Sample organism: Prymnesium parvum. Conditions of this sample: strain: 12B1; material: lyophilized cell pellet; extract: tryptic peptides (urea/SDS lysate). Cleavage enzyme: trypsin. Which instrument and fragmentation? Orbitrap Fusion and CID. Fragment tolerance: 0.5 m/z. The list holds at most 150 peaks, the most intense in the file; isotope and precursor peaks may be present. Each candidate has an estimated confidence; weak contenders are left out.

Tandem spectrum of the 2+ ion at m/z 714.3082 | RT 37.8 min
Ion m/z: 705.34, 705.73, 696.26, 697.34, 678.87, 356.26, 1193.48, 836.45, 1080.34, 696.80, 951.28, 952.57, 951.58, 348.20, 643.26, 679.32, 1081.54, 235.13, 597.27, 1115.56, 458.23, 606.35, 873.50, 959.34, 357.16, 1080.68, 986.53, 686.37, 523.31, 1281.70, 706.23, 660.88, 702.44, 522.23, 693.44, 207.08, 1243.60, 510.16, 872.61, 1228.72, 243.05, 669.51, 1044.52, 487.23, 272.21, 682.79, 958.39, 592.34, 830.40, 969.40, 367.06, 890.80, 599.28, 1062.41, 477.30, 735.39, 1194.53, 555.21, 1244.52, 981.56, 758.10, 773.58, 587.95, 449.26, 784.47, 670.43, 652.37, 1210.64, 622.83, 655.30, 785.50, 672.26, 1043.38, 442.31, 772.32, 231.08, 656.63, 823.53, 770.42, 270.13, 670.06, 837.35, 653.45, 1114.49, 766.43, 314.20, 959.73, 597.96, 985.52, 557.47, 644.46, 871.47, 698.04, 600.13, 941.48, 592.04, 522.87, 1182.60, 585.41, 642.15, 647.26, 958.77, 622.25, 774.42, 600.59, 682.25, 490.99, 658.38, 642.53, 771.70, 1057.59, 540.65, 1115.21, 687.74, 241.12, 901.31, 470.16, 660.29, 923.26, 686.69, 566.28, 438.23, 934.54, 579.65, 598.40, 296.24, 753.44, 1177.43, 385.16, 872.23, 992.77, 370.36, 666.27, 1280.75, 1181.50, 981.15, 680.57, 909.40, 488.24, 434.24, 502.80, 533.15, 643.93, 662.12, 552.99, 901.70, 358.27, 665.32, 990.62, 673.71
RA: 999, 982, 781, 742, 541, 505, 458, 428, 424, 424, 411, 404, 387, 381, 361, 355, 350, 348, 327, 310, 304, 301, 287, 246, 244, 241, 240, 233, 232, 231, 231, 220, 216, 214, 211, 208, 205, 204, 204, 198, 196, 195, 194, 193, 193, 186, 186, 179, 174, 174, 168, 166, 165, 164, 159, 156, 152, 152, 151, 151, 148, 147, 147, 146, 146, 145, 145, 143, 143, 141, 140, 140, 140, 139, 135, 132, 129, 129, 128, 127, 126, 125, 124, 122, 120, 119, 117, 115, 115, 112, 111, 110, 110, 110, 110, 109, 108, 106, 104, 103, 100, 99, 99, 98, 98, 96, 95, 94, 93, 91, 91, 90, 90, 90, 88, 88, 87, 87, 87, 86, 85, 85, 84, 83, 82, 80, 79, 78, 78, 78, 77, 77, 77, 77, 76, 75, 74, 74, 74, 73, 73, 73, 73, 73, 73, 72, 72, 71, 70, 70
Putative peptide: AYLEDTEENESK (secure)
Theoretical neutral mass: 1426.6100 Da | Mass error: -5.7 ppm | Explained intensity: 22% | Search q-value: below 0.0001 | From protein: Uncharacterized protein (AB1Y20_003908, A0AB34J558) | Protein positions: 224-235 | Organism: Prymnesium parvum | Precursor neutral mass: 1426.602 Da | Residues whose order the peaks leave open: E8-K12
Explained peaks: 207.08 a2, 235.13 b2, 348.20 b3, 449.26 a4, 477.30 b4 or y4, 592.34 b5, 597.27 y10++, 606.35 y5, 665.32 a6, 678.87 y11++, 693.44 b6, 705.34 prec-H2O++, 735.39 y6, 836.45 y7, 837.35 y7 isotope, 951.28 y8, 1080.34 y9, 1177.43 b10-NH3, 1193.48 y10